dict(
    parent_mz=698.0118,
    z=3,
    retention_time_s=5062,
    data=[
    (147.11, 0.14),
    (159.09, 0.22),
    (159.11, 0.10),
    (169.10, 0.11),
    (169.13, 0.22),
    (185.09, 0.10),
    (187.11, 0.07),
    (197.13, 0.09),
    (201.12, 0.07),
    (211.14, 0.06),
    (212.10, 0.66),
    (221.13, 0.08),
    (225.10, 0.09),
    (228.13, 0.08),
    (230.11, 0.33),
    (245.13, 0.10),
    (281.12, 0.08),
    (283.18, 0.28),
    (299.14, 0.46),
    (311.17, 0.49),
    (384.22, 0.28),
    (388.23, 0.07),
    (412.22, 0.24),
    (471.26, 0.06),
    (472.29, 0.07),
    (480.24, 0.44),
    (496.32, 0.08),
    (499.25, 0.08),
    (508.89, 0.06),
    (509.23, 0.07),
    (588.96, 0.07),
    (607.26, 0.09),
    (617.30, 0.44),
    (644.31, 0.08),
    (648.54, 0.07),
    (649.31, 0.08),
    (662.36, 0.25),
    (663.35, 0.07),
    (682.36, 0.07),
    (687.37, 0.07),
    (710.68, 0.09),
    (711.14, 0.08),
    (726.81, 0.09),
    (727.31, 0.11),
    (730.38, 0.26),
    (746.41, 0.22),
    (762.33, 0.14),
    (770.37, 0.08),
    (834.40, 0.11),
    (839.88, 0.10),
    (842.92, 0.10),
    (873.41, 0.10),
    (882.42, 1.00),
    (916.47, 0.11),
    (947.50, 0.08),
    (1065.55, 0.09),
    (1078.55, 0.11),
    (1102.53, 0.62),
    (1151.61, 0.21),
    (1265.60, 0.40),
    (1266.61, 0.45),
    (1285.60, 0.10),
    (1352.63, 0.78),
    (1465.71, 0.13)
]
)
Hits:
1. [Carbamyl]-VSVPSNLSYGEWLHGFEK (confidence 0.99)
Modified residues: carbamylation on the N-terminus
Monoisotopic mass: 2091.0062 Da
Share of listed intensity explained: 65%
Organism: Homo sapiens
Stretches of unproven order: V1-S2, P4-N6, G10-E11, G15-E17
What each peak is: 147.11 -> y1, 159.09 -> Imm-W, 159.11 -> internal SV-CO, 169.10 -> internal SV-H2O, 169.13 -> internal VP-CO, 185.09 -> internal PS, 187.11 -> internal SV, 197.13 -> internal VP, 201.12 -> internal LS, 212.10 -> b2-H2O, 228.13 -> internal NL, 230.11 -> b2, 281.12 -> internal PSN-H2O, 299.14 -> internal PSN, 311.17 -> b3-H2O, 412.22 -> internal PSNL, 480.24 -> y4, 499.25 -> internal PSNLS, 617.30 -> y5, 730.38 -> y6, 873.41 -> y15-H2O 2+, 882.42 -> y15 2+, 916.47 -> y7, 1102.53 -> y9, 1265.60 -> y10, 1352.63 -> y11, 1465.71 -> y12

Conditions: Organism: Homo sapiens. Experimental condition: strain: U2OS; treatment: hydroxyurea; time: 2 h; extract: His10-SUMO-2 conjugate purification (denaturing). Proteolysis was carried out with trypsin. Fragmentation mode: HCD.